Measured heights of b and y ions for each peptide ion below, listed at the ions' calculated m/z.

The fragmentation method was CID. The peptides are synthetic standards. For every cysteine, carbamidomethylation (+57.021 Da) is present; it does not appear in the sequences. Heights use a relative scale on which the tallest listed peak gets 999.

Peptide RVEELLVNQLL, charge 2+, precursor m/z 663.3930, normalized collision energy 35
245.186	50	y2
314.177	20	b5++
373.245	30	y3
385.219	30	b3
420.253	30	b7++
477.274	30	b8++
487.287	250	y4
514.262	50	b4
541.304	549	b9++
586.356	130	y5
597.846	999	b10++
627.346	190	b5
699.440	60	y6
740.430	230	b6
812.524	30	y7
839.499	609	b7
941.567	20	y8
953.541	90	b8
1081.600	190	b9

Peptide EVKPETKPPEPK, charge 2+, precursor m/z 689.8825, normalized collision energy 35
244.166	79	y2
511.779	79	y9++
567.314	263	y5
568.303	53	b10++
575.827	315	y10++
583.309	26	b5
616.830	79	b11++
625.361	210	y11++
796.456	53	y7
812.451	79	b7
1022.552	999	y9
1135.599	158	b10

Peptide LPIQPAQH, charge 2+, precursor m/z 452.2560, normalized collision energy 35
156.077	140	y1
211.144	140	b2
284.135	30	y2
324.228	70	b3
347.188	50	y6++
355.172	30	y3
395.714	999	y7++
580.284	90	y5
620.377	20	b6
693.368	220	y6
748.435	210	b7
790.421	40	y7